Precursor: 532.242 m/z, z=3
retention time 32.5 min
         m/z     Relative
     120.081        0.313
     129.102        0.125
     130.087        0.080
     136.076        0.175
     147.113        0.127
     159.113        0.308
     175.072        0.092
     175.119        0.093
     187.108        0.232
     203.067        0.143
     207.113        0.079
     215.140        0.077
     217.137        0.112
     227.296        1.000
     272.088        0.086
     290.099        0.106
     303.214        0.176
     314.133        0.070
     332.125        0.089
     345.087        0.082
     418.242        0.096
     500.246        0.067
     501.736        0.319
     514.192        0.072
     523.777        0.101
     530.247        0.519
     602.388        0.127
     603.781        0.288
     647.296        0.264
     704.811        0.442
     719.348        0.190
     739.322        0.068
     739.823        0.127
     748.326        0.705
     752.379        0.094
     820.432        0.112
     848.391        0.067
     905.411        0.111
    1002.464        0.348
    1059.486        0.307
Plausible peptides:
#1 VSDSFGPGEWDDRK, probability 99%
Mods: none
Calculated mass: 1593.7059 Da
Share of listed intensity explained: 69%
Protein: Protein lifeguard 3 (TMBIM1, Q969X1)
Residues: 80-93
Protein's organism: Homo sapiens
Observed mass: 1593.704 Da
Peak annotations: 748.33 [y13++] | 530.25 [y9++] | 704.81 [y12++] | 1002.46 [y8+] | 501.74 [y8++] | 120.08 [imm F] | 159.11 [a2+] | 1059.49 [y9+] | 603.78 [y10++] | 647.30 [y11++] | 187.11 [b2+] | 719.35 [y5+] | 303.21 [y2+] | 203.07 [int SD] | 147.11 [y1+] | 129.10 [y1-H2O+] | 905.41 [y7+] | 290.10 [int SDS] | 418.24 [y3+] | 175.07 [int SD-CO] | 272.09 [int SDS-H2O] | 130.09 [y1-NH3+] | 739.32 [y13-H2O++] | 848.39 [y6+]

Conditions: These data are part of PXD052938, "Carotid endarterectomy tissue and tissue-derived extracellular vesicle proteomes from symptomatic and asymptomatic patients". Sample from Homo sapiens. Digestion: trypsin. Peptides were fragmented with HCD and the spectra were recorded on Orbitrap Exploris 480.